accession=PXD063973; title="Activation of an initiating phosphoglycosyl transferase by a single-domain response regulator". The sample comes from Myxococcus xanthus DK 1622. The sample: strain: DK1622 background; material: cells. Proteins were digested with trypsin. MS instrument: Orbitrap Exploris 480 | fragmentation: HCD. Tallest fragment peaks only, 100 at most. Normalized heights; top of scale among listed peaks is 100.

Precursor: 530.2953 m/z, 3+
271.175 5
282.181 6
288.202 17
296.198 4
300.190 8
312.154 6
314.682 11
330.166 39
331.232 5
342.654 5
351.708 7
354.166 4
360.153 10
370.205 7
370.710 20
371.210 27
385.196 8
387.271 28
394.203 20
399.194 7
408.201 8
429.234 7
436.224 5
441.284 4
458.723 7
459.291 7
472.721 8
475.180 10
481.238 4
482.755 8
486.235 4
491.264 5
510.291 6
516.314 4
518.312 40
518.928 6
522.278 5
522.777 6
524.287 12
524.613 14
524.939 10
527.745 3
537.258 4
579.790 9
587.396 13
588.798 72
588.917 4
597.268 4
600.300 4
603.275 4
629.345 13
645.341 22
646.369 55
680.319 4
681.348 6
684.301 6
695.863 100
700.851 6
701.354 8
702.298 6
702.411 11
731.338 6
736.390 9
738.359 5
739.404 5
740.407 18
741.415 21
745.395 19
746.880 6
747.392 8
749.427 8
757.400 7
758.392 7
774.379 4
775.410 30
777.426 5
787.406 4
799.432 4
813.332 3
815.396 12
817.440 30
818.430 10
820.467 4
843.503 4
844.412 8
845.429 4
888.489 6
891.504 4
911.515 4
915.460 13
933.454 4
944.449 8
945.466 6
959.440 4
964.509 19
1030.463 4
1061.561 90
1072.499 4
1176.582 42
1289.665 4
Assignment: VVTLDPFDDKQLAK
How sure: 0.90
Alternatives: none found
Modifications: none
Molecular formula: C72H117N17O23
Calculated monoisotopic mass: 1587.8508 Da
Explained intensity: 49%
Precursor neutral mass: 1587.864 Da
Residues the ladder does not order: D9-K10, L12-K14
Annotated peaks: 282.18 [b3-H2O]; 300.19 [b3]; 312.15 [internal TLD-H2O]; 330.17 [internal TLD]; 331.23 [y3]; 351.71 [y6^2]; 360.15 [internal DPF]; 429.23 [internal VTLD]; 441.28 [y4-H2O]; 459.29 [y4]; 475.18 [internal DPFD]; 482.76 [y8^2]; 510.29 [b5-H2O]; 522.28 [y9-H2O^2]; 522.78 [y9-NH3^2]; 524.29 [p-H2O^3]; 524.61 [p-NH3^3]; 579.79 [y10-H2O^2]; 588.80 [y10^2]; 603.28 [internal PFDDK]; 645.34 [y11^2]; 695.86 [y12^2]; 702.41 [y6]; 731.34 [internal PFDDKQ]; 736.39 [y13-H2O^2]; 745.40 [y13^2]; 799.43 [y7-H2O]; 817.44 [y7]; 964.51 [y8]; 1061.56 [y9]; 1176.58 [y10]; 1289.67 [y11]